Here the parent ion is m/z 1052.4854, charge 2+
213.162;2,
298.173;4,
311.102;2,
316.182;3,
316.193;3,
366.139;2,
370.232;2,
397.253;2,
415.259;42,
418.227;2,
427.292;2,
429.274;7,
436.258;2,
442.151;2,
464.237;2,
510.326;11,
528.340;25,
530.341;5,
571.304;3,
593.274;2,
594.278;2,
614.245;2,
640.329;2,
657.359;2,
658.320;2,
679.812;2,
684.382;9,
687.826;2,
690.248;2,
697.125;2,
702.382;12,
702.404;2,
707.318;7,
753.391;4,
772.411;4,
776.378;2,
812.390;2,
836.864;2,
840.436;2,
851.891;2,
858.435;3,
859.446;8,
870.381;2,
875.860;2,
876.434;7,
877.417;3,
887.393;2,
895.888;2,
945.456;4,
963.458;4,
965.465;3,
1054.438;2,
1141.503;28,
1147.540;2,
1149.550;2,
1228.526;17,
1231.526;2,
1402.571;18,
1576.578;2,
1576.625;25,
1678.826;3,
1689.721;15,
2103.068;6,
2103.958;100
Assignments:
464.237  y(4)
593.274  y(5)
707.318  y(6)
870.381  y(7)
1141.503  y(10)
1228.526  y(11)
1402.571  y(12)
1576.625  y(13)
1689.721  y(14)
316.182  b(3)
415.259  b(4)
528.340  b(5)
702.382  b(6)
876.434  b(7)
963.458  b(8)
1147.540  b(10)
298.173  b(3)-H2O
510.326  b(5)-H2O
684.382  b(6)-H2O
858.435  b(7)-H2O
945.456  b(8)-H2O
2103.958  prec
427.292  int(TIVI)
Peptide: TTIVIC[+71.0371]C[+71.0371]SPSSYNESETK
Est. probability: 99%
Error: +3.0 ppm | Explained intensity: 76% | Taxon: Homo sapiens | Neutral mass: 2102.956 Da | Order not fixed by the main ion series: T1-I3, P9-S10, S15-K18

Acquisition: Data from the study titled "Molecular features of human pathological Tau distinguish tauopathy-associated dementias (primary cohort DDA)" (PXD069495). Sample species: Homo sapiens. Protease for the digest: trypsin. Analysis was carried out on timsTOF Pro.